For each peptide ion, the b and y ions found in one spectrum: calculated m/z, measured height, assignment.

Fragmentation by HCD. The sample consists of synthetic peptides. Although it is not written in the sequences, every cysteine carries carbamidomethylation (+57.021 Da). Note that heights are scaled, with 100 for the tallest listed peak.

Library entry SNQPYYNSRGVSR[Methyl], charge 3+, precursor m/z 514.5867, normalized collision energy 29
189.135 1 y1
202.082 9 b2
330.141 5 b3
338.198 1 y6^2
395.220 3 y7^2
476.752 7 y8^2
558.283 12 y9^2
606.810 100 y10^2
670.839 15 y11^2

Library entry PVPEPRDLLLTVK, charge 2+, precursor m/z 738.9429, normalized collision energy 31
147.113 17 y1
197.128 24 b2
246.181 12 y2
347.229 12 y3
423.224 3 b4
460.313 4 y4
509.290 12 b9^2
527.835 14 y9^2
565.832 3 b10^2
616.356 7 b11^2
640.882 100 y11^2
686.481 3 y6
690.417 6 y12^2
791.405 3 b7
1017.573 11 b9
1054.662 10 y9
1130.657 8 b10
1231.704 9 b11
1280.757 35 y11
1330.773 7 b12

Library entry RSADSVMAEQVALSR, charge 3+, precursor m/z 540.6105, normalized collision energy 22
175.119 5 y1
262.151 24 y2
273.174 3 y5^2
308.656 4 b6^2
337.203 8 y6^2
374.176 25 b7^2
375.235 31 y3
401.725 6 y7^2
409.695 36 b8^2
430.204 3 b4
437.243 7 y8^2
446.272 100 y4
474.216 34 b9^2
502.763 11 y9^2
517.237 11 b5
538.245 31 b10^2
545.341 57 y5
587.780 34 b11^2
616.305 74 b6
623.298 14 b12^2
673.399 45 y6
679.840 2 b13^2
723.356 2 b14^2
747.345 54 b7
802.442 27 y7
818.383 35 b8
873.479 25 y8
947.425 16 b9
1004.519 7 y9
1075.484 16 b10

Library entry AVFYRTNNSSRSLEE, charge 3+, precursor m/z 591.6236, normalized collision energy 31
148.060 6 y1
171.113 9 b2
646.813 3 y11^2
720.352 4 y6
728.345 24 y12^2
801.879 100 y13^2
807.384 2 y7
813.405 6 b14^2
851.413 3 y14^2
852.436 1 b7

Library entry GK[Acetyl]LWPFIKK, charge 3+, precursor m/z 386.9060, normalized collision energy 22
147.113 4 y1
228.134 48 b2
264.152 4 b4^2
275.208 6 y2
312.679 2 b5^2
316.710 28 y5^2
341.218 18 b3
388.292 16 y3
409.750 26 y6^2
466.292 51 y7^2
527.298 12 b4
535.360 19 y4
551.345 3 y8^2
624.350 6 b5
632.413 100 y5
771.419 2 b6
818.492 3 y6

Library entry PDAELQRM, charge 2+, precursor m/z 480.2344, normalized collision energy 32
150.058 3 y1
213.087 40 b2
284.124 13 b3
306.159 4 y2
405.709 4 b7^2
413.167 8 b4
434.218 11 y3
547.302 31 y4
676.345 24 y5
747.382 69 y6
862.409 100 y7